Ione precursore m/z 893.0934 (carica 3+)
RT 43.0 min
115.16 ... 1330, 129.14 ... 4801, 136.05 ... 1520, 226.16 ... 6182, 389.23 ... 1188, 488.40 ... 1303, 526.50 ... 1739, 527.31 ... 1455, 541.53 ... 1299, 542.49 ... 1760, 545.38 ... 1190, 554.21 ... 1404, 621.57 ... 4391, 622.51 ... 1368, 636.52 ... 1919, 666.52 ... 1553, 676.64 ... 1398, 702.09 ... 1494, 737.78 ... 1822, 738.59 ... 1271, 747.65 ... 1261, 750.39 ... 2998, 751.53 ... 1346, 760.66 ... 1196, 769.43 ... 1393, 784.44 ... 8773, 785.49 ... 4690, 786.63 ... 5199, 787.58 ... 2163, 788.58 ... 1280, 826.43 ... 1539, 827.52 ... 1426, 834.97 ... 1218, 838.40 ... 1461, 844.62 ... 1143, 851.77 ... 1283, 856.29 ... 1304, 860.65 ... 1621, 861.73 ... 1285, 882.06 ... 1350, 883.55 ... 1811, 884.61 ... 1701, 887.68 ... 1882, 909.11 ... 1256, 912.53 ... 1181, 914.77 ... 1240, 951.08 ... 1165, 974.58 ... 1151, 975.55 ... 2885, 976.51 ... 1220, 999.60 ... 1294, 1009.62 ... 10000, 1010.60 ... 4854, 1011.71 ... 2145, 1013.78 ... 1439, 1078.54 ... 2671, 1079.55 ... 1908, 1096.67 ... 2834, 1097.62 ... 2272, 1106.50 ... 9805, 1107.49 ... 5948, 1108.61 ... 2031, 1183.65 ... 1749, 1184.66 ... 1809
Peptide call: GYMQRNPQMPQYSSPQPGSALSPR
P(correct): 0.90
Modifications: none; Precursor error: +1.7 ppm; Cleavages seen: 9 of 23; Precursor neutral mass: 2676.258 Da; Stretches of unproven order: G1-N6, P7-Q8, P10-Q11, P17-R24
Annotated peaks:
1009.62  y10+
1106.50  b9+
784.44  y8+
1107.49  b9+ 13C
786.63  y15++
1010.60  y10+ 13C
785.49  y8+ 13C
750.39  b6+
975.55  b8+
1096.67  y11+
1078.54  a9+ or y11-H2O+
1097.62  y11+ 13C
883.55  b15++
1183.65  y12+
666.52  b11++
136.05  imm. Y
751.53  b6+ 13C
488.40  b8++
976.51  b8+ 13C
834.97  b14++
912.53  y9+

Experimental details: Organism: Homo sapiens. The sample was digested using trypsin. Acquired with HCD fragmentation. MS2 resolution: low (0.5 m/z tolerance).